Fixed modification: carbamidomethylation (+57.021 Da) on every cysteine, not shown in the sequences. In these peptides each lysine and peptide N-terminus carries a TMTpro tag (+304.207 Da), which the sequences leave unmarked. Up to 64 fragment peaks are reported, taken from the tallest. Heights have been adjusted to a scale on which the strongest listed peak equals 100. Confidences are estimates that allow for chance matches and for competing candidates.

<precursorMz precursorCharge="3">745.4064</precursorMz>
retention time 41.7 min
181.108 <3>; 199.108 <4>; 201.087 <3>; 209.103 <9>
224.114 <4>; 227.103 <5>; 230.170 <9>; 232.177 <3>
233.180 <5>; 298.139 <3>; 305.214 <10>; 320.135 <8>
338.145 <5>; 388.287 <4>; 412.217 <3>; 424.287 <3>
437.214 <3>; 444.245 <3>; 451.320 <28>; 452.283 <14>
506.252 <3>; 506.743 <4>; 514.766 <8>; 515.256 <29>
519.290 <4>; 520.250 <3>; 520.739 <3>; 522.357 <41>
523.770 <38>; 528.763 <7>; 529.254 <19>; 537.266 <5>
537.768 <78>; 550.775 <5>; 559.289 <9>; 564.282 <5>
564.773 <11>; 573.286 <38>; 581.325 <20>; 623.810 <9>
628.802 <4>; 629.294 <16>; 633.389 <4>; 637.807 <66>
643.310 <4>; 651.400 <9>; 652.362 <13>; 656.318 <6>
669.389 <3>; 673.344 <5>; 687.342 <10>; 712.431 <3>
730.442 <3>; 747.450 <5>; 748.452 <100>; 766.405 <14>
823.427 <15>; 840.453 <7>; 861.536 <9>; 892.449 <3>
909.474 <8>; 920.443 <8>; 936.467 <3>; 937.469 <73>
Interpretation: FEANGNHAEVIPEAK, probability 99%
Modified residues: only the fixed ones; Elemental formula: C87[13C]14H158N22[15N]4O30; Calculated monoisotopic mass: 2233.1988 Da; Mass error: -0.7 ppm; Intensity explained: 78%; Cleavages seen: 14 of 14; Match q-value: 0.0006; Neutral mass: 2233.197 Da
Ion assignments:
| m/z | ion |
|---|---|
| 181.108 | int(HA-CO) |
| 199.108 | int(PE-CO) |
| 201.087 | int(EA) |
| 209.103 | int(HA) |
| 227.103 | int(PE) |
| 298.139 | int(PEA) |
| 305.214 | whole tag |
| 320.135 | int(HAE-H2O) |
| 338.145 | int(HAE) |
| 424.287 | a1 |
| 437.214 | int(HAEV) |
| 451.320 | y1 |
| 452.283 | b1 |
| 522.357 | y2 |
| 528.763 | b7-H2O(2+) |
| 529.254 | b7-NH3(2+) |
| 537.768 | b7(2+) |
| 564.282 | b8-H2O(2+) |
| 564.773 | b8-NH3(2+) |
| 573.286 | b8(2+) |
| 581.325 | b2 |
| 628.802 | b9-H2O(2+) |
| 629.294 | b9-NH3(2+) |
| 633.389 | y3-H2O |
| 637.807 | b9(2+) |
| 651.400 | y3 |
| 652.362 | b3 |
| 687.342 | b10(2+) |
| 730.442 | y4-H2O |
| 748.452 | y4 |
| 766.405 | b4 |
| 823.427 | b5 |
| 861.536 | y5 |
| 892.449 | b14(2+) |
| 909.474 | a6 |
| 920.443 | b6-NH3 |
| 937.469 | b6 |

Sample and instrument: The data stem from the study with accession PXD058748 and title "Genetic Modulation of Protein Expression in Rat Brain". Sample from Rattus norvegicus. Peptides were generated by digestion with trypsin. The instrument was Orbitrap Fusion, and the fragmentation method was HCD.